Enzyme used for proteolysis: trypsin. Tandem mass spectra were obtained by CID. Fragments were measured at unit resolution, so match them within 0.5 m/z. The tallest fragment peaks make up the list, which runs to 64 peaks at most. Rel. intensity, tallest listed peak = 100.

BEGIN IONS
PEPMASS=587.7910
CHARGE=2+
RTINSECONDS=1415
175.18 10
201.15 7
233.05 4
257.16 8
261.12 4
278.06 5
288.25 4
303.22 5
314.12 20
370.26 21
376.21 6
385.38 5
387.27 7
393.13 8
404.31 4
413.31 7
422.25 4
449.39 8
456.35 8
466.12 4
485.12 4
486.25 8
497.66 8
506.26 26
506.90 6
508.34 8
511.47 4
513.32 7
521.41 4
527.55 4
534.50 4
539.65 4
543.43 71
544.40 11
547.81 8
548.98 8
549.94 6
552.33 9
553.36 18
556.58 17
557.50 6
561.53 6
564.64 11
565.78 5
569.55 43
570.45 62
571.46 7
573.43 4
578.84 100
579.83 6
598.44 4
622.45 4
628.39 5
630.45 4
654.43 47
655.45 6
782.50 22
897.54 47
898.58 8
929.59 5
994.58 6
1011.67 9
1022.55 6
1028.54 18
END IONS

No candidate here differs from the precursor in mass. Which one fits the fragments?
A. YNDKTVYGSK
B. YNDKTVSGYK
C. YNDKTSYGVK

Choice C (YNDKTSYGVK).

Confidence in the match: confident
Fragment matches:
b2-NH3 261.12
b2 278.06
y3 303.22
b3-NH3 376.21
b3 393.13
b4 521.41
y5 553.36
precursor-H2O 2+ 578.84
b5 622.45
y6 654.43
y6 isotope 655.45
y7 782.50
y8 897.54
y8 isotope 898.58
b8 929.59
y9-NH3 994.58
y9 1011.67
b9 1028.54